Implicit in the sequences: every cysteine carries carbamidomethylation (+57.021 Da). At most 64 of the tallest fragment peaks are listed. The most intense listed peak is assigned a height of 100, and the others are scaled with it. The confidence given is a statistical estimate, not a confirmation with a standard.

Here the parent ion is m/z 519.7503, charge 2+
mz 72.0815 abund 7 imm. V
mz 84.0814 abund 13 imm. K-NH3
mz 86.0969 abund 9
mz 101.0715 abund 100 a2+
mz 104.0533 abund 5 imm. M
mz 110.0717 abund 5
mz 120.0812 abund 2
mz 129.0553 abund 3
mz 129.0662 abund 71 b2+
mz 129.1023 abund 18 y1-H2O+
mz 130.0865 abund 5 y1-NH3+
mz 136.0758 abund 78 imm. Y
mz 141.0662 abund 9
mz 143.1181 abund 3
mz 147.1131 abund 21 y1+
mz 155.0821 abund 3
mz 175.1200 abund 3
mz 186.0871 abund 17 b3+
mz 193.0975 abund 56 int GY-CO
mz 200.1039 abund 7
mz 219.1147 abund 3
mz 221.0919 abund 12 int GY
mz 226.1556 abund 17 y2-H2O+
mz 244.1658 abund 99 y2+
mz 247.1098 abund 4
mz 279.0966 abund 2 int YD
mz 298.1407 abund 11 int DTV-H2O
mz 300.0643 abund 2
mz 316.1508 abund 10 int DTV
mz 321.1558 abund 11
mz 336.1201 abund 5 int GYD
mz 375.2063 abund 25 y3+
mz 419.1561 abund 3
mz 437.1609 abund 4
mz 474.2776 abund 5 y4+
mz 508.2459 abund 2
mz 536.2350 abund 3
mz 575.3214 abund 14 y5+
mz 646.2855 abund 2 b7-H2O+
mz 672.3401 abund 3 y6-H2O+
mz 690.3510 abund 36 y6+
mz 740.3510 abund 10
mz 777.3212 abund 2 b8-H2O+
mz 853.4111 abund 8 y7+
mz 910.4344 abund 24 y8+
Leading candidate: GAGYDTVMPK
Reliability: very strong, 99%
Mods: none
Elemental formula: C45H71N11O15S
Theoretical neutral mass: 1037.4852 Da
Cleavages seen: 8 of 9
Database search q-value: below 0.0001
Precursor neutral mass: 1037.486 Da
Order taken from the database: G1-A2

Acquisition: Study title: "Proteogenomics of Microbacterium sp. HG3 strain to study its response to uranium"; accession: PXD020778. The analysed material came from Microbacterium sp. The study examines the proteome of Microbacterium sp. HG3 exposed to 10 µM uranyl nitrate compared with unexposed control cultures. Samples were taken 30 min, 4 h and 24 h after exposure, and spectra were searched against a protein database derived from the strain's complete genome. Sample details: strain: HG3. The peptides result from digestion with trypsin. The measurements were made on Q Exactive HF.